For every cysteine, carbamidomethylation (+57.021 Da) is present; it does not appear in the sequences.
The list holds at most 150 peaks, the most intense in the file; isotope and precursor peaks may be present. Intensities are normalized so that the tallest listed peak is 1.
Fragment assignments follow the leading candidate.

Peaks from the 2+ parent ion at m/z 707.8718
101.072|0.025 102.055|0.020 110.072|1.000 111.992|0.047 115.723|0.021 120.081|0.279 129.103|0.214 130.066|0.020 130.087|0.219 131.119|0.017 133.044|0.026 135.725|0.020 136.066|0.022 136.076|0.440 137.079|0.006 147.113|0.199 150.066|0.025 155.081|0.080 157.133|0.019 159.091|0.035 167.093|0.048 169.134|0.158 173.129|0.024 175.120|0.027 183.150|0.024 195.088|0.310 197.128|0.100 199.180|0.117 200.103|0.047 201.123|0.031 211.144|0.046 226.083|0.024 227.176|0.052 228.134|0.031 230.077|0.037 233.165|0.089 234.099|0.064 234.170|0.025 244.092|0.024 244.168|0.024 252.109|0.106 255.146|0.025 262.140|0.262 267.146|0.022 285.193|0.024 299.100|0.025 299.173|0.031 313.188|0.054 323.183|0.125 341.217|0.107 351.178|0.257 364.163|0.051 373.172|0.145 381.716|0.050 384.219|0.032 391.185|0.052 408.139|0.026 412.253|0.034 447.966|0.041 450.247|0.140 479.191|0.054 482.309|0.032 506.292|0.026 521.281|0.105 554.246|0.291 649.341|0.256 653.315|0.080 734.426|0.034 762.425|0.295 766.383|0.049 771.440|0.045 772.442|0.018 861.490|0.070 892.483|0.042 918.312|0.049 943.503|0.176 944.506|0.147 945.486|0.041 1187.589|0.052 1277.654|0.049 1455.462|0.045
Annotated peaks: imm. Q at 101.072, imm. E at 102.055, imm. H at 110.072, y1-H2O at 129.103, y1-NH3 at 130.087, imm. Y at 136.076, imm. Y M+1 at 137.079, y1 at 147.113, a2 at 167.093, b2 at 195.088, int. AQ at 200.103, b3-H2O at 234.099, b3 at 252.109, y2 at 262.140, int. VAQ at 299.173, int. AQL at 313.188, a4 at 323.183, int. QLV at 341.217, b4 at 351.178, y3-H2O at 373.172, b8 2+ at 381.716, y3 at 391.185, int. YED at 408.139, int. VAQL at 412.253, b5 at 450.247, b6 at 521.281, y4 at 554.246, b7 at 649.341, y5 at 653.315, a8 at 734.426, b8 at 762.425, b9 at 861.490
Putative peptide: HGGVVAQLVYEDK
Certainty: confident, 99%
Elemental formula: C63H99N17O20
Mass error: +2.7 ppm
Intensity explained: 67%
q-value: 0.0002
Source protein: Probable cytosol aminopeptidase (pepA, S5ZYP5)
Residues the ladder does not order: H1-G2

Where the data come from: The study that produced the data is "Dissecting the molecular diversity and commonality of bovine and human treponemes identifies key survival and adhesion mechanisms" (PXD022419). Experimental condition: organism: Treponema pedis; material: cell pellet. The peptides come from proteins digested with trypsin. What were the spectra measured on? Q Exactive.